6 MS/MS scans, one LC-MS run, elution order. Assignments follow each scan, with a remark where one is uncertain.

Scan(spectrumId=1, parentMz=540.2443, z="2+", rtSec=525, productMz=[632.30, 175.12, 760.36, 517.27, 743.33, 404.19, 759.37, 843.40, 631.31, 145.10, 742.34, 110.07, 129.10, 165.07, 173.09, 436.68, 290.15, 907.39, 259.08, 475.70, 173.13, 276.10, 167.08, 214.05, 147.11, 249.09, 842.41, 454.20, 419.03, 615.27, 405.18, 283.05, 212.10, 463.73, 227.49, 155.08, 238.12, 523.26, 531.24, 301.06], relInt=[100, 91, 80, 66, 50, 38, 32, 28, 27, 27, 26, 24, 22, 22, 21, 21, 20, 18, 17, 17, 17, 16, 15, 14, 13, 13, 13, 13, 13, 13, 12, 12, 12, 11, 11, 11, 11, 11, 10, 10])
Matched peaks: y1 +R at 175.12, y2 +D at 290.15, y3 +N at 404.19, y4 +L at 517.27, y5 +N[+0.9840] at 632.30, y6 +Q at 760.36, y7 +M[+15.9949] at 907.39, y7^2 at 454.20, b2 +AT at 173.09, y5-NH3 at 615.27, y6-H2O at 742.34, y6-NH3 at 743.33, y7-CH4SO at 843.40, b2-H2O at 155.08, a2 at 145.10, parent-H2O^2 at 531.24, internal M[+15.9949]Q at 276.10
Peptide call: ATM[+15.9949]QN[+0.9840]LNDR (confidence 0.95)
PTMs: oxidation on M3 and deamidation on N5
Monoisotopic mass: 1078.4713 Da
Share of listed intensity explained: 63%
Bond coverage: 7 of 8
Observed mass: 1078.474 Da

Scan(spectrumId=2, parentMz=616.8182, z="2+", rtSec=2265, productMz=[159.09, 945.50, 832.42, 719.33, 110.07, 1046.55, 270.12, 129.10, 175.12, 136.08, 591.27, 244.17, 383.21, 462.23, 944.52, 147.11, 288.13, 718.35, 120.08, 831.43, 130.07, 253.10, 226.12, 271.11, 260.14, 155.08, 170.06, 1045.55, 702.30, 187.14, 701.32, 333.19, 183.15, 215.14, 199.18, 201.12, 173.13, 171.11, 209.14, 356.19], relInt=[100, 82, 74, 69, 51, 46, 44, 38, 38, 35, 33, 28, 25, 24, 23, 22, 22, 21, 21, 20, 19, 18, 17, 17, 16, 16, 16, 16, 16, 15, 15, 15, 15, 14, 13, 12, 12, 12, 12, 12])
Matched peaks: y1 +R at 175.12, y3 +GT at 333.19, y4 +Q[+0.9840] at 462.23, y5 +E at 591.27, y6 +Q at 719.33, y7 +L at 832.42, y8 +L at 945.50, y9 +T at 1046.55, b2 +WT at 288.13, y6-H2O at 701.32, y6-NH3 at 702.30, b2-H2O at 270.12, b3-H2O at 383.21, a2 at 260.14, immonium W at 159.09
Peptide call: WTLLQEQ[+0.9840]GTR (confidence 0.99)
PTMs: deamidation on Q7
Monoisotopic mass: 1231.6197 Da
Share of listed intensity explained: 56%
Bond coverage: 8 of 9
Observed mass: 1231.622 Da

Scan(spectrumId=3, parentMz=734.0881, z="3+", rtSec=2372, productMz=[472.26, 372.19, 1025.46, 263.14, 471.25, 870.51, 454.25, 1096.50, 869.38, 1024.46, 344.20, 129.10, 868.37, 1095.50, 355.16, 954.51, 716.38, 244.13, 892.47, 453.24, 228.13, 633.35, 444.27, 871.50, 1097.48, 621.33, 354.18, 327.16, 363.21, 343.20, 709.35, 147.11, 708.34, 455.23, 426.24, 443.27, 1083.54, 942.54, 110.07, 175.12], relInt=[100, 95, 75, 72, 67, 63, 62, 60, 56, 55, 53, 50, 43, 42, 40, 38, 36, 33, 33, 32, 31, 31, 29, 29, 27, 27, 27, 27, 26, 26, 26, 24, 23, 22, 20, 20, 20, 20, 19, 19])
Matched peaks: y1 +K at 147.11, y8 at 870.51, y1-H2O at 129.10
Peptide call: GGSDTLIKPVLVKPEGVLVEK + a sodium ion in place of a proton (+21.982 Da) (site open) (confidence 0.20); or ILHGEQYLELHKPIPRAGK with an M+1 precursor (confidence 0.20); or other (confidence 0.60)
Observed mass: 2199.242 Da

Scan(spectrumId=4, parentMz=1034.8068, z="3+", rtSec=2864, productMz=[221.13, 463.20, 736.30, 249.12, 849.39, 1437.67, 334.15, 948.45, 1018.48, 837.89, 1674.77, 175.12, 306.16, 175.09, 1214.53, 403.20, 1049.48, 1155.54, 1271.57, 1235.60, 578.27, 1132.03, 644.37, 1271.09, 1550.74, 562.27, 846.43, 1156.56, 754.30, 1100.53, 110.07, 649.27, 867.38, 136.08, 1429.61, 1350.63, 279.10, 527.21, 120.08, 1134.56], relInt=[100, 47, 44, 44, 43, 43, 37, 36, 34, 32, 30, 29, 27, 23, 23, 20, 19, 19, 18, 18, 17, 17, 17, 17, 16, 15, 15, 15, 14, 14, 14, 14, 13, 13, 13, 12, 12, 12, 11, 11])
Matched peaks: y1 +R at 175.12, y3 +NN at 403.20, y5 +MD at 649.27, y6 +S at 736.30, y7 +L at 849.39, y8 +V at 948.45, y10 +SV at 1134.56, y11 +T at 1235.60, y12 +D at 1350.63, y13 +S at 1437.67, y14 +I at 1550.74, y20^2 at 1132.03, b2 +TF at 249.12, b4 +YD at 527.21, a2 at 221.13, internal YD at 279.10, immonium H at 110.07, immonium F at 120.08, immonium Y at 136.08
Peptide call: TFYDAELAQM[+15.9949]QTHISDTSVVLSMDNNR (confidence 0.75); or other (confidence 0.25)
Observed mass: 3101.399 Da

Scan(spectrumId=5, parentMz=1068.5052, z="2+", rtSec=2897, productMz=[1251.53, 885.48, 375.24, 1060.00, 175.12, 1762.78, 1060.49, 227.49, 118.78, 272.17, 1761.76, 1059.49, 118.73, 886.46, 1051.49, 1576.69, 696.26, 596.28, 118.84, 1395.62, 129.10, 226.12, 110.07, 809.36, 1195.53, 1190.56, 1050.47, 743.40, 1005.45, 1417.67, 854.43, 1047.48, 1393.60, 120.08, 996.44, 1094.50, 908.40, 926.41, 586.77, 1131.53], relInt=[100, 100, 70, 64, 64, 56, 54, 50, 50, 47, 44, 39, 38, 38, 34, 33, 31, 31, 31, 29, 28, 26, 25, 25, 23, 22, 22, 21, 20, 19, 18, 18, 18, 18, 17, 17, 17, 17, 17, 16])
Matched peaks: y1 +R at 175.12, y3 +LS at 375.24, y7 at 743.40, y9 +AA at 885.48, y11 +MD at 1131.53, y18^2 at 926.41, b9 at 854.43, b10 +E[+21.9819] at 1005.45, b12 +MD at 1251.53, b14 +AA at 1393.60, b18 at 1761.76, parent-H2O^2 at 1059.49, parent-NH3^2 at 1060.00, internal APG at 226.12
Peptide call: GQVGGEINVEMDAAPGVDLSR + a sodium ion in place of a proton (+21.982 Da) (site open) (confidence 0.30); or other (confidence 0.70)
Observed mass: 2134.996 Da

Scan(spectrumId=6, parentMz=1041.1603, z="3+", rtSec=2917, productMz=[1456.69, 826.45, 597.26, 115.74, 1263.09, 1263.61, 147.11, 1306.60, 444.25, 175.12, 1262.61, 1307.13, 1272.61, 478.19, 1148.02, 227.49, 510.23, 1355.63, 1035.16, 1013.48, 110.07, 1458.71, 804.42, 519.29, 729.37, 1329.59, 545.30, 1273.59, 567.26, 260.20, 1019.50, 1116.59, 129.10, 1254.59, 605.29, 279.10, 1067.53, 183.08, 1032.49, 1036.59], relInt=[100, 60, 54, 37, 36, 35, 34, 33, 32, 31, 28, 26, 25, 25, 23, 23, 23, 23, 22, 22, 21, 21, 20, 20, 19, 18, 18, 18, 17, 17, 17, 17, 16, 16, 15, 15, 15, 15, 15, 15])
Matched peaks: y1 +K at 147.11, y4 +SQR[+0.9840] at 519.29, b5 at 605.29, b10 at 1116.59, y1-H2O at 129.10, parent-H2O^3 at 1035.16
Peptide call: VLDNYLTSPLPDEVDETSAEDEGISQR[+0.9840]K (confidence 0.25); or VLDNYLTSPLPDEVDETSAEDEGISQ[+0.9840]RK (confidence 0.10); or other (confidence 0.65)
Observed mass: 3120.459 Da

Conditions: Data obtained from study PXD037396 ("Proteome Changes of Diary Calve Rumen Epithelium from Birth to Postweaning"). Organism of origin: Bos taurus. Protein cleavage by trypsin. Which instrument and fragmentation? Q Exactive HF and HCD.